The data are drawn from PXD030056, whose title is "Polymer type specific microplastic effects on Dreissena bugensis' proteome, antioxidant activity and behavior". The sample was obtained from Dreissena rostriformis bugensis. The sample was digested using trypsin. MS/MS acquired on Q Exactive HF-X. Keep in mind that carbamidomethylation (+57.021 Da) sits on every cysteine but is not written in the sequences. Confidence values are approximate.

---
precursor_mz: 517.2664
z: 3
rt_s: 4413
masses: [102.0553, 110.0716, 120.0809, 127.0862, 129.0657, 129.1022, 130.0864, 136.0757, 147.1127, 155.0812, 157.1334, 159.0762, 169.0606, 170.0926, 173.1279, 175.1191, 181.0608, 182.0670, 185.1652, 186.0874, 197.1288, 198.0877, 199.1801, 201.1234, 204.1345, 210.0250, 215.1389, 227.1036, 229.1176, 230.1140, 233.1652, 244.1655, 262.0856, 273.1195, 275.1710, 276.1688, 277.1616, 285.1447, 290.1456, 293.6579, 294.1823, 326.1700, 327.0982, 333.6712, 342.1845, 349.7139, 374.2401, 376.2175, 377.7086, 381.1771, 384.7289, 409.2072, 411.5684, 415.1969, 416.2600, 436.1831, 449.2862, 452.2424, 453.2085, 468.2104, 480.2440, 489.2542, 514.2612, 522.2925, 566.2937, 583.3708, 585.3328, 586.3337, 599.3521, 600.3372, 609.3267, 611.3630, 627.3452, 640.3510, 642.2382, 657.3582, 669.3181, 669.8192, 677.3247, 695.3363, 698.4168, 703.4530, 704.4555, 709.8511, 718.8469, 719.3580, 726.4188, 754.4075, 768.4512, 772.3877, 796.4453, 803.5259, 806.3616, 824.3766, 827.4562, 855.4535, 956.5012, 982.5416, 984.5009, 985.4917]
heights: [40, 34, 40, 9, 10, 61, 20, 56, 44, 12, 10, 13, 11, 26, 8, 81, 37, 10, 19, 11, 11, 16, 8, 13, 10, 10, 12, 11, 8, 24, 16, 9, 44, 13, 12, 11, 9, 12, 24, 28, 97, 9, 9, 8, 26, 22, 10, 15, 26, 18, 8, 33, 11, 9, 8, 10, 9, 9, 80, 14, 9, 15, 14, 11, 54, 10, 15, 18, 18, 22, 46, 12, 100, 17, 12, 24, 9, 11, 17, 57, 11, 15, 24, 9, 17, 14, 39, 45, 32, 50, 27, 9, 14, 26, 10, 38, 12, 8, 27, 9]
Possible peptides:
#1 IVREEVEELYDR 99%
Precursor error: -0.7 ppm; Matched intensity: 39%; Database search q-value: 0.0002; From protein: IF rod domain-containing protein (DPMN_107716, A0A9D4QLA8); Precursor neutral mass: 1548.777 Da; Residues the ladder does not order: R3-E5
Fragment ions: 627.3452 b5; 175.1191 y1; 453.2085 y3; 695.3363 y5; 136.0757 immonium Y; 566.2937 y4; 609.3267 b5-H2O; 102.0553 immonium E; 726.4188 b6; 855.4535 b7; 984.5009 b8; 824.3766 y6; 290.1456 y2; 185.1652 a2; 599.3521 a5; 718.8469 y11^2; 677.3247 y5-H2O; 514.2612 VREE internal; 806.3616 y6-H2O; 273.1195 y2-NH3; 956.5012 a8; 669.8192 y10^2 M+1; 698.4168 a6; 436.1831 y3-NH3; 827.4562 a7; 669.3181 y10^2; 709.8511 y11-H2O^2